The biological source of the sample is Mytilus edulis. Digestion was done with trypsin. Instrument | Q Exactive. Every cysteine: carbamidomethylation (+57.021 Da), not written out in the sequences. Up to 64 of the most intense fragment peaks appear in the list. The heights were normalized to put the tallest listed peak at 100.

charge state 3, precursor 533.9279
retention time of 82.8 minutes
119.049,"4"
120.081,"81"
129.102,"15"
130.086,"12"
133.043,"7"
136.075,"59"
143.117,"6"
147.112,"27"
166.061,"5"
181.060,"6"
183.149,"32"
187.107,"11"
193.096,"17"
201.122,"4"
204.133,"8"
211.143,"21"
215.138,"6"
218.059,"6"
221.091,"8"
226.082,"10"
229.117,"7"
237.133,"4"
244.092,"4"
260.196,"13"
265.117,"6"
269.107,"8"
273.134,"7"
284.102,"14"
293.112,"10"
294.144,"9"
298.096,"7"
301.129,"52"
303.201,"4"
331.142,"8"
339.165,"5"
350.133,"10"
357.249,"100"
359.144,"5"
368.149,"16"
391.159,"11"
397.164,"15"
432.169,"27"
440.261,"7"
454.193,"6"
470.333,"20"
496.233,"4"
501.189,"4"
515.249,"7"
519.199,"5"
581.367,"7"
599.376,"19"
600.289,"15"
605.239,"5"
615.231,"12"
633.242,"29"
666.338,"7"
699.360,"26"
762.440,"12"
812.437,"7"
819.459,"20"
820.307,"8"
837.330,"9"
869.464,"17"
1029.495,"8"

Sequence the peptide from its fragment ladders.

Neutral mass 1598.762 Da (precursor m/z 533.9279, 3+).

y ladder (C-terminus first), start = water + proton (19.018):
y1 147.112: +128.094 = K
y2 204.133: +57.021 = G
y3 303.201: +99.068 = V
y4 440.261: +137.060 = H
y5 600.289: +160.028 = C(+57.02)
y6 699.360: +99.071 = V
y7 812.437: +113.077 = L/I
y8 869.464: +57.027 = G
y9 1029.495: +160.031 = C(+57.02)
Difference between MH+ and the last y ion: 570.27 = an unread stretch

These singly charged ions give only part of the sequence: [570.27]CGLVCHVGK. Each L may be isoleucine.

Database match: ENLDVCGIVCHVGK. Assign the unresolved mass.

570.27: ENLDV, 570.265 by calculation
Total: 1598.754 Da calculated, 1598.762 Da from the precursor.

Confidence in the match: confident
Fragment matches:
147.112	y(1)
699.360	y(6)
869.464	y(8)
600.289	y(5)
129.102	y(1)-H2O
130.086	y(1)-NH3
187.107	y(2)-NH3
226.082	b(2)-H2O
1029.495	y(9)
204.133	y(2)
515.249	y(9)^2
133.043	Imm-C(cam)
440.261	y(4)
812.437	y(7)
454.193	b(4)-H2O
339.165	b(3)-H2O
303.201	y(3)
244.092	b(2)
Probably mixed in: YHMSNFGYEIPIK, charge 3, m/z 533.59; its peaks: y(2) 260.196, b(2) 301.129, y(3) 357.249, b(3) 432.169, y(4) 470.333, b(4) 519.199, y(5) 599.376, b(5) 633.242, y(6) 762.440, y(7) 819.459, b(7) 837.330